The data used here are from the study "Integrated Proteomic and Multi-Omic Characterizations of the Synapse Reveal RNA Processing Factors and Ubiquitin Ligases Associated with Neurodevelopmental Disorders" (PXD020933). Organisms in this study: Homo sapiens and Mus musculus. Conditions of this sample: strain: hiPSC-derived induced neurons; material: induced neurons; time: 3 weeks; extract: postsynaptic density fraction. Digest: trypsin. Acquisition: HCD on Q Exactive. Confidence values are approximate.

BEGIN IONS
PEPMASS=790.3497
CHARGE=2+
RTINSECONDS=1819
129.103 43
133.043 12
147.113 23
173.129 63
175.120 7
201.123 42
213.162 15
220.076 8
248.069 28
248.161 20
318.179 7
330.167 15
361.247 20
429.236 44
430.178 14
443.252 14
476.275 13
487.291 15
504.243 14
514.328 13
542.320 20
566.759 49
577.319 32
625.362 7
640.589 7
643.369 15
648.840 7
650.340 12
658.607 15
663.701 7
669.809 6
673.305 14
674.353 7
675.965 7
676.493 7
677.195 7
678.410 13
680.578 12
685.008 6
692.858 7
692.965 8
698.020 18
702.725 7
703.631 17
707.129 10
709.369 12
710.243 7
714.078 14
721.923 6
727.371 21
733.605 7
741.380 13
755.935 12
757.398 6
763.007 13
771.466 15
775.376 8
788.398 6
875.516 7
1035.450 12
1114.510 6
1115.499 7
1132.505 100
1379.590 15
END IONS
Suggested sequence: SISC[+57.0215]PSC[+57.0215]NGLADGNK
Est. probability: 99%
Monoisotopic mass: 1578.6766 Da
Share of listed intensity explained: 41%
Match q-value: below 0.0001
Observed mass: 1578.685 Da
Order not fixed by the main ion series: S1-I2, S3-C4, S6-C7, G9-L10, A11-D12, G13-N14
Peak identities:
* 129.10 = y1-H2O
* 133.04 = C(cam) immonium
* 147.11 = y1
* 173.13 = a2
* 201.12 = b2
* 318.18 = y3
* 430.18 = b4-H2O
* 504.24 = y5
* 566.76 = y11²⁺
* 674.35 = y7
* 788.40 = y8
* 1035.45 = y10
* 1114.51 = y11-H2O
* 1115.50 = y11-NH3
* 1132.51 = y11
* 1379.59 = y13